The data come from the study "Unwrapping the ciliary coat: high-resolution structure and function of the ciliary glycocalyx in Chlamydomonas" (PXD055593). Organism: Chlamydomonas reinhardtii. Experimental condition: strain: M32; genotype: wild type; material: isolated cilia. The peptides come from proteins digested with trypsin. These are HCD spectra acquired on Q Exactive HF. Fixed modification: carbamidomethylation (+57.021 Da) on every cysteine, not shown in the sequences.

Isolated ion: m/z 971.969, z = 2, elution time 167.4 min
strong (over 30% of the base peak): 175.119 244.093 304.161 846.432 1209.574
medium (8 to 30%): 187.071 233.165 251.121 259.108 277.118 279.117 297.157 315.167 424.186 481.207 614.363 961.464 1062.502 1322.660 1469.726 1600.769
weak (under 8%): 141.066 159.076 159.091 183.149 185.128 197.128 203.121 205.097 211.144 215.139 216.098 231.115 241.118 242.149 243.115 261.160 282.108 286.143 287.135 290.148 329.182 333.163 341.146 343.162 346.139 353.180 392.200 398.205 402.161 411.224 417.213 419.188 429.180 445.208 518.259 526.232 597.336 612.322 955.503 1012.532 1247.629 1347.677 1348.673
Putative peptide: GEGVMFLFTDSQIVDER (almost certain, 99%)
Mods: none
Order not fixed by the main ion series: G1-E2, S11-I13
Marked peaks: 304.161 -> y2+, 175.119 -> y1+, 846.432 -> y7+, 244.093 -> b3+, 1209.574 -> y10+, 187.071 -> b2+, 1062.502 -> y9+, 1322.660 -> y11+, 1469.726 -> y12+, 279.117 -> internal-MF, 251.121 -> internal-MF-CO, 315.167 -> a4+, 1600.769 -> y13+, 233.165 -> internal-FL-CO, 961.464 -> y8+, 343.162 -> b4+, 419.188 -> y3+, 216.098 -> a3+, 159.076 -> a2+, 287.135 -> y2-NH3+, 392.200 -> internal-MFL, 261.160 -> internal-FL, 518.259 -> y4+, 329.182 -> internal-SQI, 231.115 -> internal-VM, 242.149 -> internal-QI, 203.121 -> internal-VM-CO, 402.161 -> y3-NH3+